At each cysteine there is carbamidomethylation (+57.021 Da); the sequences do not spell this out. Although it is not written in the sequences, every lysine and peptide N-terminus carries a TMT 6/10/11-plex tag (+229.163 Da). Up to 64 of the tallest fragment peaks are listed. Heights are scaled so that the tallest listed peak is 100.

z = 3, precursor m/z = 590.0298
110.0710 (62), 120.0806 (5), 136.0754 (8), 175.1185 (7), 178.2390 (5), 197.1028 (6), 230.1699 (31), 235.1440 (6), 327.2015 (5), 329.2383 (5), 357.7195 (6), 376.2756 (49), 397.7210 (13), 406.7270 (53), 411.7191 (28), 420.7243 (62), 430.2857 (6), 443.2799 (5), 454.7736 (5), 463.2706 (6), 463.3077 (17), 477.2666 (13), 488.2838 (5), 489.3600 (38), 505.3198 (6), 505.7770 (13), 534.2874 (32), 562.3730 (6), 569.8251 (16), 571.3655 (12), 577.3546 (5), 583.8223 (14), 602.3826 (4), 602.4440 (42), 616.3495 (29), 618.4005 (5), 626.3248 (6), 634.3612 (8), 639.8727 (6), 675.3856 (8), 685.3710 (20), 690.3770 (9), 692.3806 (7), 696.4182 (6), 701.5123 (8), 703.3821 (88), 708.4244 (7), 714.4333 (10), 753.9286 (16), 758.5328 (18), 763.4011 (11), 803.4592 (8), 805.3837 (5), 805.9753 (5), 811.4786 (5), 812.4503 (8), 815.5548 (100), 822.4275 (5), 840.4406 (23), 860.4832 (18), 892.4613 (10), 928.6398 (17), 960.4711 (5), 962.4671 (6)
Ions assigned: 376.2756: y1 +K | 489.3600: y2 +L | 602.4440: y3 +L | 701.5123: y4 +V | 758.5328: y5 +G | 815.5548: y6 +G | 928.6398: y7 +I | 329.2383: b1 +V | 430.2857: b2 +T | 616.3495: b4 +GE | 703.3821: b5 +S | 840.4406: b6 +H | 420.7243: b6^2 | 477.2666: b7^2 +I | 505.7770: b8^2 +G | 534.2874: b9^2 +G | 583.8223: b10^2 +V | 685.3710: b5-H2O | 822.4275: b6-H2O | 411.7191: b6-H2O^2 | 675.3856: a5 | 812.4503: a6 | 327.2015: internal-IGGV | 110.0710: imm. H | 230.1699: cleaved tag
Ranked matches:
#1 VTGESHIGGVLLK (confidence 99%)
PTMs: only the fixed ones
Monoisotopic mass: 1767.0660 Da
Matched intensity: 67%
Bonds covered: 11 of 12
Protein match: PH domain-containing protein (FERMT3, A0ABI8AMF2)
Observed mass: 1767.068 Da
Residues the ladder does not order: G3-E4
Likely interfering peptide: TVFDEAIR (2+, m/z 590.33): 175.1185: y1 | 488.2838: y4 | 577.3546: b3 | 692.3806: b4 | 892.4613: b6

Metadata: The material is from Felis catus. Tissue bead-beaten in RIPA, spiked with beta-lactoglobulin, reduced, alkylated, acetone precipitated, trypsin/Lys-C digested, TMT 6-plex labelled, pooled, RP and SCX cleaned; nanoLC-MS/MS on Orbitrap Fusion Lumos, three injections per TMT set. Sample conditions: material: kidney medulla. Protease: trypsin. The data come from Orbitrap Fusion Lumos.